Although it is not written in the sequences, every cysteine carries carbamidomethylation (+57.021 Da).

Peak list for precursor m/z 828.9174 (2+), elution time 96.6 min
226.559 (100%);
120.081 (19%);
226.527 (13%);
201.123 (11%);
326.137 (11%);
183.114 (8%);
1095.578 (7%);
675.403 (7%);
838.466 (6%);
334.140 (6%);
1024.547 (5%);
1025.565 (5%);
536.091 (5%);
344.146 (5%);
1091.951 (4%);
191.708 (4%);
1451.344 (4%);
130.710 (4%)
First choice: EVDFAAWYTNVLTK 90%
PTMs: none
Chemical formula: C78H113N17O23
Precursor error: +0.4 ppm
Cleavages seen: 5 of 13
From protein: proline--tRNA ligase (FOMPIDRAFT_1128514, S8DXT1)
Location: 219-232
Measured neutral mass: 1655.820 Da
Fragment annotation: 120.08 [imm(F)]; 201.12 [a2]; 326.14 [b3-H2O]; 334.14 [int. DFA]; 344.15 [b3]; 675.40 [y6]; 838.47 [y7]; 1024.55 [y8]; 1095.58 [y9]

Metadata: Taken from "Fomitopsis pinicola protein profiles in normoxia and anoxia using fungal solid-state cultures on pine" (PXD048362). Source organism: Fomitopsis pinicola. The protein sample was treated with trypsin for digestion. Instrument used: Orbitrap Exploris 480.